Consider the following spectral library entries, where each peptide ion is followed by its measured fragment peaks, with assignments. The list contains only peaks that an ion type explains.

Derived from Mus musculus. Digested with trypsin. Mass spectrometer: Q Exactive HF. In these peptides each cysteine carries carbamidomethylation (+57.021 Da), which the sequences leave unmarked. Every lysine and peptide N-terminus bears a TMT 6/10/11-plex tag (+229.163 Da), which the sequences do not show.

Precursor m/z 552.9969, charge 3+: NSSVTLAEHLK
102.056 (13) imm E
110.072 (100) imm H
215.140 (5) int(TL)
223.156 (9) int(HL-28)
230.171 (45) tag ion
249.099 (8) int(EH-18)
251.151 (7) int(HL)
267.109 (7) int(EH)
313.713 (11) y3(2+)
344.213 (7) b1
376.276 (74) y1
431.246 (9) b2
489.360 (60) y2
490.284 (5) a3
500.268 (6) b3-18
518.278 (35) b3
589.351 (11) a4
617.347 (38) b4
626.420 (17) y3
700.384 (25) b5-18
718.394 (47) b5
755.462 (7) y4
813.468 (7) b6-18
826.501 (7) y5
831.479 (16) b6
902.516 (14) b7
1031.556 (11) b8
Conf.: 0.99

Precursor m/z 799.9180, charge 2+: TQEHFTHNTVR
101.072 (14) imm Q
110.072 (44) imm H
175.119 (43) y1
230.170 (100) tag ion
303.223 (12) a1
331.218 (22) b1
459.277 (16) b2
560.324 (19) a3
570.309 (13) b3-18
588.320 (33) b3
626.340 (12) y5
697.385 (13) a4
725.380 (29) b4
727.386 (13) y6
872.448 (19) b5
874.453 (16) y7
1011.513 (21) y8
Conf.: 0.99

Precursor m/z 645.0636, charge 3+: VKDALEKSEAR
112.087 (9) imm R-17
158.093 (10) y1-17
175.119 (40) y1
230.170 (100) tag ion
246.156 (38) y2
301.244 (10) a1
329.238 (9) b1
401.265 (19) b3(2+)
566.830 (19) y8(2+)
639.388 (8) prec-17(3+)
801.526 (22) b3
802.462 (6) y5-17
819.491 (7) y5
1132.659 (11) y8
Conf.: 0.99

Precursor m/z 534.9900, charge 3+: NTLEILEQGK
102.055 (18) imm E
230.170 (62) tag ion
344.213 (32) b1
376.276 (39) y1
415.287 (18) y2-18
433.298 (48) y2
445.261 (26) b2
540.335 (11) b3-18
544.329 (13) y3-17
558.345 (24) b3
561.356 (20) y3
659.393 (14) a4
672.392 (7) y4-18
673.372 (9) y4-17
687.388 (100) b4
690.400 (15) y4
800.473 (28) b5
Conf.: 0.99